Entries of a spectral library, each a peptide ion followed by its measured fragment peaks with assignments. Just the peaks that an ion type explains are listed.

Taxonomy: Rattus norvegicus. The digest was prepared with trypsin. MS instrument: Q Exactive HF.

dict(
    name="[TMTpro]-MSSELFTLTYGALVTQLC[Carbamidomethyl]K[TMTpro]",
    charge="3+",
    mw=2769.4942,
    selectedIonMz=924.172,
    mz=np.array([120.081, 136.076, 305.215, 451.320, 611.350, 724.434, 739.362, 852.442, 852.495, 953.541, 999.514, 1052.610, 1082.551, 1100.562, 1195.636, 1213.644, 1293.755, 1296.683, 1314.694, 1459.746, 1516.768, 1534.778, 2770.513]),
    intensity=np.array([598, 229, 120, 731, 853, 551, 497, 979, 160, 817, 1000, 330, 796, 858, 612, 258, 152, 856, 598, 285, 125, 378, 380]),
    annotation=["immonium F", "immonium Y", "tag ion", "y1", "y2", "y3", "b4", "b5", "y4", "y5", "b6", "y6", "b7-H2O", "b7", "b8-H2O", "b8", "y9", "b9-H2O", "b9", "b10-H2O", "b11-H2O", "b11", "p"]
)
Probability: 99%

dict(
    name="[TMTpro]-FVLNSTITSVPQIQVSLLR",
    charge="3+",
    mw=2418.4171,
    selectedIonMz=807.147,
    mz=np.array([120.081, 175.119, 226.119, 228.134, 339.203, 452.284, 467.261, 488.319, 551.351, 664.436, 715.446, 778.478, 828.531, 847.500, 865.510, 948.547, 956.589, 966.558, 1036.616, 1053.641, 1061.632, 1079.641, 1152.710, 1180.690, 1239.743, 1249.713, 1340.791]),
    intensity=np.array([30, 41, 69, 26, 22, 48, 23, 21, 182, 230, 55, 161, 76, 136, 90, 289, 30, 150, 47, 1000, 50, 29, 54, 37, 79, 48, 107]),
    annotation=["immonium F", "y1", "int. PQ", "int. LN", "int. PQI", "b1", "int. PQIQ", "y4", "b2", "b3", "y6", "b4", "y7", "b5-H2O", "b5", "b6-H2O", "y8", "b6", "y9-NH3", "y9", "b7-H2O", "b7", "y10", "b8", "y11", "b9-H2O", "y12"]
)
Probability: 99%

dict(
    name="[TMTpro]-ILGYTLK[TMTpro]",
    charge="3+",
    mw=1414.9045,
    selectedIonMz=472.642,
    mz=np.array([136.076, 187.144, 215.139, 247.108, 265.118, 304.129, 305.214, 322.140, 390.304, 418.298, 451.320, 531.382, 564.404, 588.404, 665.452, 723.472, 751.467, 810.505, 824.520, 834.504, 852.515, 867.525]),
    intensity=np.array([764, 182, 20, 20, 24, 43, 132, 21, 163, 412, 1000, 270, 410, 833, 133, 196, 330, 18, 21, 157, 134, 22]),
    annotation=["immonium Y", "int. TL-CO", "int. TL", "int. YT-H2O", "int. YT", "int. GYT-H2O", "tag ion", "int. GYT", "a1", "b1", "y1", "b2", "y2", "b3", "y3", "a4", "b4", "y4-H2O", "a5", "b5-H2O", "b5", "y5-H2O"]
)
Probability: 99%

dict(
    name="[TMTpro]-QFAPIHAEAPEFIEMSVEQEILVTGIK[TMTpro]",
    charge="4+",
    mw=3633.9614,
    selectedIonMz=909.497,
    mz=np.array([110.071, 120.081, 240.098, 258.108, 369.140, 387.151, 451.319, 564.404, 616.297, 621.425, 651.378, 722.473, 821.539, 861.515, 934.625, 998.573, 1047.709, 1069.611, 1198.653, 1269.690, 1495.785, 1614.859, 1642.853, 1727.944, 1755.937, 1856.985, 1884.979, 2016.020, 2075.057, 2085.042, 2103.052, 2184.111, 2202.118, 2331.163, 2459.222, 2570.250, 2588.264]),
    intensity=np.array([39, 63, 80, 111, 40, 44, 371, 165, 33, 437, 78, 479, 210, 93, 121, 125, 32, 97, 231, 496, 368, 111, 834, 49, 747, 31, 1000, 305, 36, 713, 282, 306, 46, 216, 52, 44, 332]),
    annotation=["immonium H", "immonium F", "int. EQ-H2O", "int. EQ", "int. EQE-H2O", "int. EQE", "y1", "y2", "int. PEFIE", "y3", "b3", "y4", "y5", "b5", "y6", "b6", "y7", "b7", "b8", "b9", "b11", "a12", "b12", "a13", "b13", "a14", "b14", "b15", "a16", "b16-H2O", "b16", "b17-H2O", "b17", "b18", "b19", "b20-H2O", "b20"]
)
Probability: 98%